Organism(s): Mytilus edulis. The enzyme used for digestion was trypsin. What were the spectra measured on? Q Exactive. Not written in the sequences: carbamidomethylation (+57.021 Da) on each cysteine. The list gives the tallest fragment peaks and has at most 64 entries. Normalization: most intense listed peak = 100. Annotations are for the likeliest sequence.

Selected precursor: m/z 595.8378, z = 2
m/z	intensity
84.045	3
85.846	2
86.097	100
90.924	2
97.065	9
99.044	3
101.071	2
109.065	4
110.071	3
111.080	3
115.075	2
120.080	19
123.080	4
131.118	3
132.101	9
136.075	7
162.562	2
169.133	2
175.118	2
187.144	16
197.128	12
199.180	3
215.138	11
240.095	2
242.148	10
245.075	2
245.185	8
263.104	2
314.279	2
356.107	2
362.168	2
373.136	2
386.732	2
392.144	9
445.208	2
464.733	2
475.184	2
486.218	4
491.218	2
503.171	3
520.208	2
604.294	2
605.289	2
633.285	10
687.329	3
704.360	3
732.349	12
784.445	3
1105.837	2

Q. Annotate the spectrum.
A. [(84.045, "imm E-H2O"), (86.097, "imm L/I"), (101.071, "imm Q"), (120.080, "imm F"), (132.101, "y1"), (187.144, "IT-CO internal"), (197.128, "IT-H2O internal"), (215.138, "IT internal"), (242.148, "b2"), (245.075, "ED internal"), (245.185, "y2"), (263.104, "DF internal"), (362.168, "DFV internal"), (373.136, "QED internal"), (392.144, "EDF internal"), (486.218, "b4"), (605.289, "a5"), (633.285, "b5"), (704.360, "a6"), (732.349, "b6")]

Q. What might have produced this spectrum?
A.
#1 LQEDFVITLL: 99%

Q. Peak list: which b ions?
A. b2, b4, b5 and b6.